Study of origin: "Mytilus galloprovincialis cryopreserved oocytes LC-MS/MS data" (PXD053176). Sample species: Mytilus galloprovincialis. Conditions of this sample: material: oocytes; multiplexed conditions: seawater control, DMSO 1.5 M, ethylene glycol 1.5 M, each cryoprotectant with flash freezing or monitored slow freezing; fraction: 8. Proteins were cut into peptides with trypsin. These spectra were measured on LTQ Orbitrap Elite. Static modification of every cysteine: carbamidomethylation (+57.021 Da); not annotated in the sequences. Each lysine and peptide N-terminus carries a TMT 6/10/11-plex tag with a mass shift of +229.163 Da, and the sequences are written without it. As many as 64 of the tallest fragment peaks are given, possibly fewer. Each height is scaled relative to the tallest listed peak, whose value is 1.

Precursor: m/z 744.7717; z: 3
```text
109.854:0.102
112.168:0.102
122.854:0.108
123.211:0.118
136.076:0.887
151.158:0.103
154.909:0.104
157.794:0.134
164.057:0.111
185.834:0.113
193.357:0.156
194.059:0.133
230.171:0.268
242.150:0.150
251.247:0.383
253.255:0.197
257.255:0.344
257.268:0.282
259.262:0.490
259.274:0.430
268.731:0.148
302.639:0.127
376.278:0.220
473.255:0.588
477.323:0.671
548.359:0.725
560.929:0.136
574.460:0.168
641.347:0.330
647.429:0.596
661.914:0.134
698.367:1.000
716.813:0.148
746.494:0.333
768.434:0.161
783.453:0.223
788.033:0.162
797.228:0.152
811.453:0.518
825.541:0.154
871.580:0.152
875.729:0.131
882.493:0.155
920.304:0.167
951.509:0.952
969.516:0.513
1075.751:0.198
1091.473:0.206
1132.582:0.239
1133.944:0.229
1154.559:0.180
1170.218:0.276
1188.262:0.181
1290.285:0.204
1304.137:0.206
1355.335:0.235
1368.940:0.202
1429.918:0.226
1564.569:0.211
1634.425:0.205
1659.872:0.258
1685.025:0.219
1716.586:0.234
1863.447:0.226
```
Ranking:
  QDPAGLASYLLQVVATK: 99%
Modified residues: only the fixed ones | Explained intensity: 48% | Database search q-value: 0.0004 | Source protein: Protocadherin Fat 4 (MGAL_10B050667, A0A8B6C553) | Position in protein: 638-654 | Taxon: Mytilus galloprovincialis
Annotation: 136.076 (immonium Y), 230.171 (tag ion), 242.150 (internal LQ), 376.278 (y1), 473.255 (b2), 477.323 (y2), 548.359 (y3), 641.347 (b4), 647.429 (y4), 698.367 (b5), 746.494 (y5), 783.453 (a6), 811.453 (b6), 882.493 (b7), 951.509 (b8-H2O), 969.516 (b8), 1132.582 (b9)